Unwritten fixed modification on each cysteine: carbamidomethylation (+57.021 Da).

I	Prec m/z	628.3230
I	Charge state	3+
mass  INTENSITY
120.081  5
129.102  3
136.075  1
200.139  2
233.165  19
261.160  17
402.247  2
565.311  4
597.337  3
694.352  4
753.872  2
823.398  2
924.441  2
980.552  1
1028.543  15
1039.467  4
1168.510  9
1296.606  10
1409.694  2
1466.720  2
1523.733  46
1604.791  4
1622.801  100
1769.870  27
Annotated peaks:
* 120.08 = imm F
* 136.08 = imm Y
* 233.17 = a_2+
* 261.16 = b_2+
* 402.25 = y_3+
* 565.31 = y_4+
* 694.35 = y_5+
* 823.40 = y_6+
* 924.44 = y_7+
* 1039.47 = y_8+
* 1168.51 = y_9+
* 1296.61 = y_10+
* 1409.69 = y_11+
* 1466.72 = y_12+
* 1523.73 = y_13+
* 1604.79 = y_14-H2O+
* 1622.80 = y_14+
* 1769.87 = y_15+
Proposed peptide: IFVGGIKEDTEEYNLR [near certain, 99%]
Modified residues: none
Error: -0.0 ppm
Share of listed intensity explained: 91%
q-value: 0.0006
Precursor neutral mass: 1881.947 Da
Order not fixed by the main ion series: N14-R16

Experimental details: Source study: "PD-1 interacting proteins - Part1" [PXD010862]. Origin (species): Mus musculus. Short-term expanded CD4+ T cells were lysed in n-dodecyl-β-maltoside buffer. Affinity purification was on Strep-Tactin beads with D-biotin elution, then tryptic digestion. Analysis was on an Orbitrap Fusion Lumos using DDA HCD for the spectral library and SWATH-MS for quantification. Conditions of this sample: material: CD4+ effector T cells; extract: Strep-Tactin affinity purification of PD-1 complexes. Proteins were proteolysed with trypsin. MS used: Orbitrap Fusion Lumos. Fragments with a clear isotope pattern were recalculated as singly charged ions.